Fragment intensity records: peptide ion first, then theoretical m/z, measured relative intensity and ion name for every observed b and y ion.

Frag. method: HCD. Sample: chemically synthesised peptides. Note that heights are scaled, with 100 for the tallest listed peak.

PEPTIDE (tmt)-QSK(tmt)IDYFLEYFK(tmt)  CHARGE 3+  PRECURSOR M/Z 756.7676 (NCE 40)
120.081	7 immonium F
358.229	13 b1
376.276	30 y1
401.763	10 b3^2
445.261	5 b2
458.305	5 b4^2
515.818	100 b5^2
523.344	25 y2
597.350	25 b6^2
670.884	22 b7^2
686.407	23 y3
727.426	10 b8^2
791.948	12 b9^2
802.519	5 b3
815.450	16 y4
915.603	2 b4
928.534	11 y5
956.037	2 y11^2
1030.630	9 b5
1075.603	4 y6
1193.693	3 b6
1238.666	6 y7
1340.761	3 b7
1353.693	3 y8
1453.846	1 b8
1582.888	1 b9

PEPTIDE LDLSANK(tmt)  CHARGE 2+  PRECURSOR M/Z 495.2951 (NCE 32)
229.118	50 b2
324.698	6 y4^2
342.202	11 b3
376.276	30 y1
381.240	8 y5^2
429.234	5 b4
490.319	81 y2
500.271	1 b5
561.356	79 y3
648.388	100 y4
761.472	14 y5
876.499	7 y6

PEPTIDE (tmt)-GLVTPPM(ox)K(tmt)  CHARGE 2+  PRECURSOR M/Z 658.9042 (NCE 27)
287.192	7 b1
376.276	7 y1
400.276	29 b2
499.344	50 b3
600.392	100 b4
620.364	7 y3
717.417	64 y4
818.464	21 y5
917.533	7 y6

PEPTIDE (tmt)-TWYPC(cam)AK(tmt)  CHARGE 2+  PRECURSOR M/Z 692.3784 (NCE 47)
331.218	100 b1
352.702	2 y4^2
376.276	26 y1
447.313	24 y2
517.297	38 b2
607.344	18 y3
680.361	12 b3
704.396	44 y4
867.460	6 y5
937.444	2 b5

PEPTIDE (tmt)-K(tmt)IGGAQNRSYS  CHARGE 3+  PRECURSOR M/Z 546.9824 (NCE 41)
106.050	14 y1
269.113	16 y2
294.218	73 b1^2
350.760	16 b2^2
379.270	22 b3^2
407.781	46 b4^2
443.300	89 b5^2
507.329	100 b6^2
564.351	73 b7^2
587.428	11 b1
626.289	11 y5
700.512	5 b2
754.348	8 y6
825.385	8 y7
882.406	16 y8
885.592	5 b5
939.428	59 y9
1052.512	46 y10